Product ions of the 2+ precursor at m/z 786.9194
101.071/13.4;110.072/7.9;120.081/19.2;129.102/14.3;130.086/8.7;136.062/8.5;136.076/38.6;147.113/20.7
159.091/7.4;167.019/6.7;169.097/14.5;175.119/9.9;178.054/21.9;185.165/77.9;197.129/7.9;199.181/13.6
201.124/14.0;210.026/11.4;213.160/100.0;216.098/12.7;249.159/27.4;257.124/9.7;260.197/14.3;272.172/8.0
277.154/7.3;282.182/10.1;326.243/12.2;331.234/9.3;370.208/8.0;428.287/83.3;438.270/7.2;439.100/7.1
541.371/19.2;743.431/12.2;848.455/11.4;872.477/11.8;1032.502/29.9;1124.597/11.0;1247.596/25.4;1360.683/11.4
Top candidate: VIISQC(+57.02)ESDLPAIK [confident]
Mods: carbamidomethylation on C6 | Molecular formula: C68H117N17O23S | Precursor error: +0.9 ppm | Matched intensity: 67% | Bonds covered: 10 of 13 | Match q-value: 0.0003 | Observed mass: 1571.824 Da | Order taken from the database: V1-I2, S4-Q5, S8-D9
Ions assigned: Q immonium at 101.071 | y1-H2O at 129.102 | y1-NH3 at 130.086 | y1 at 147.113 | internal-PA at 169.097 | a2 at 185.165 | internal-IS at 201.124 | b2 at 213.160 | internal-SQ at 216.098 | y2 at 260.197 | internal-LPA at 282.182 | b3 at 326.243 | y3 at 331.234 | y4 at 428.287 | y5 at 541.371 | y7 at 743.431 | y8 at 872.477 | y9 at 1032.502 | y11 at 1247.596 | y12 at 1360.683

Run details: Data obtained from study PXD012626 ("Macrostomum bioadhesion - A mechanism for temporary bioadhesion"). Origin (species): Macrostomum lignano. Recorded for this sample: strain: DV1; material: tail tissue; extract: deglycosylated. Proteolytic enzyme: trypsin. Acquisition: HCD on Q Exactive.